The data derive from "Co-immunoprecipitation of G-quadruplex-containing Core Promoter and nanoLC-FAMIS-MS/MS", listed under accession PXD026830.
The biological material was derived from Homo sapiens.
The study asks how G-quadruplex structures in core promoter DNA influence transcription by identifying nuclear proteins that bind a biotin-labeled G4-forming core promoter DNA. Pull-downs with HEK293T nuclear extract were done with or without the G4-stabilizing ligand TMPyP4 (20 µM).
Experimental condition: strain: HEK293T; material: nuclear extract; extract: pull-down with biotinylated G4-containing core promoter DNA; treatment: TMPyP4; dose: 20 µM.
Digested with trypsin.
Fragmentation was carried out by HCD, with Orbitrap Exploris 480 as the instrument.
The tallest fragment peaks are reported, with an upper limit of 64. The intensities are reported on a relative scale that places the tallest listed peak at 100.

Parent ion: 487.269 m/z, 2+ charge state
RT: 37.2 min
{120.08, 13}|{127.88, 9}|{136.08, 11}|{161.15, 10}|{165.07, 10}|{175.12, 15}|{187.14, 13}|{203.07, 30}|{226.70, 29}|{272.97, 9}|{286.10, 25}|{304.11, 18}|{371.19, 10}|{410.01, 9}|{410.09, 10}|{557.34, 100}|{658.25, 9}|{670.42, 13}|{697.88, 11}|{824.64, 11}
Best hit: SDTLPLATR
Estimated probability: 0.99
Modified residues: none
Elemental formula: C41H72N12O15
Monoisotopic mass: 972.5240 Da
Explained intensity: 55%
Bonds covered: 4 of 8
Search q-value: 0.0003
Protein: Periodic tryptophan protein 2 homolog (PWP2, Q15269)
Position in protein: 47-55
Taxon: Homo sapiens
Identified fragments: {"175.12": "y(1)", "203.07": "b(2)", "286.10": "b(3)-H2O", "304.11": "b(3)", "557.34": "y(5)", "670.42": "y(6)"}